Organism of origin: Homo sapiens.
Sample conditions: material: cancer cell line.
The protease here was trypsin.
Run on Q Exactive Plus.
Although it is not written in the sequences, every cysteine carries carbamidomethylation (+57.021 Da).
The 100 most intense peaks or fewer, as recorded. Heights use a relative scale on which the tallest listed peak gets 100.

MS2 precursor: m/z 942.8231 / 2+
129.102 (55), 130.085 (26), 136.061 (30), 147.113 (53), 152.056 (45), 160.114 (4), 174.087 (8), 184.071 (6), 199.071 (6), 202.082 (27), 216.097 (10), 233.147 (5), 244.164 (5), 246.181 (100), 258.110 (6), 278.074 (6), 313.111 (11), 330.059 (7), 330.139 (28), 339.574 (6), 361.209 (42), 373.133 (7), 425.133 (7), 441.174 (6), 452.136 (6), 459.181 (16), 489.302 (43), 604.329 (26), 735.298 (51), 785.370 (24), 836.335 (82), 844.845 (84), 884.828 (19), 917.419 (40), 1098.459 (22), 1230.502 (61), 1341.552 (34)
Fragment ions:
m/z 147.113: y1
m/z 246.181: y2
m/z 361.209: y3
m/z 489.302: y4
m/z 604.329: y5
m/z 202.082: b2
m/z 330.139: b3
m/z 459.181: b4
m/z 129.102: y1-H2O
m/z 130.085: y1-NH3
m/z 917.419: y8-H3PO4
m/z 184.071: b2-H2O
m/z 313.111: b3-NH3
m/z 441.174: b4-H2O
m/z 174.087: a2
m/z 216.097: int SQ
m/z 258.110: int QE
m/z 373.133: int QED
Interpretation: NSQEDS[Phospho]EDS[Phospho]EDKDVK, probability 99%
Molecular formula: C66H107N19O41P2; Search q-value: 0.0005; Protein match: Nuclear ubiquitous casein and cyclin-dependent kinase substrate 1 (NUCKS1, Q9H1E3); Protein positions: 53-67; Observed mass: 1883.632 Da